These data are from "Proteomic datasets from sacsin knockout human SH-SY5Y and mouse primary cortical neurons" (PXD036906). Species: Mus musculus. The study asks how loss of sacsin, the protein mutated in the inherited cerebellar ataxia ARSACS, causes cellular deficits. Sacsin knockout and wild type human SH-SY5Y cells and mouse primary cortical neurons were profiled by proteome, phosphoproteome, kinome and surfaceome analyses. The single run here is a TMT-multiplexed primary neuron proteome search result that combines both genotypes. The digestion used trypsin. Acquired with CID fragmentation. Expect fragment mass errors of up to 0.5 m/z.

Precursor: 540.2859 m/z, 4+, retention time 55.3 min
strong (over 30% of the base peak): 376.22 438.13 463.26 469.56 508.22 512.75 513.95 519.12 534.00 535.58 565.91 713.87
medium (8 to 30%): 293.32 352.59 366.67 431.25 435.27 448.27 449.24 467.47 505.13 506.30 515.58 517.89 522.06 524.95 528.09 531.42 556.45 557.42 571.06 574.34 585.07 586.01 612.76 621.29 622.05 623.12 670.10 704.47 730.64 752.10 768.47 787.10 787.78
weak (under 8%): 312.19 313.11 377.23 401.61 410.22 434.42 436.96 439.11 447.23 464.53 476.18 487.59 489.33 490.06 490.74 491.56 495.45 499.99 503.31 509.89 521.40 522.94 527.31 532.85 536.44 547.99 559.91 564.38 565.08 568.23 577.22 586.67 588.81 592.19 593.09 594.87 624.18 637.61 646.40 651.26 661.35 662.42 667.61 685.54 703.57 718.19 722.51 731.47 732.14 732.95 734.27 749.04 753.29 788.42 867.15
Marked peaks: 376.22: y1; 463.26: y2; 623.12: y3; 612.76: y6^2+; 713.87: y8^2+; 787.78: y9^2+; 438.13: b2; 585.07: b3; 293.32: b3^2+; 366.67: b4^2+; 469.56: b8^3+; 768.47: b9^2+; 512.75: b9^3+; 565.91: b10^3+; 377.23: y1 iso1; 439.11: b2 iso1; 624.18: y3 iso1
Peptide call: (tmt)-AHFFSDK(tmt)DEC(cam)SK(tmt) 99%
Mods: a TMT 6/10/11-plex tag on the N-terminus, a TMT 6/10/11-plex tag on K7, carbamidomethylation on C10 and a TMT 6/10/11-plex tag on K12
Monoisotopic mass: 2157.1133 Da
Matched intensity: 38%
Stretches of unproven order: A1-H2, S5-D6, K7-D8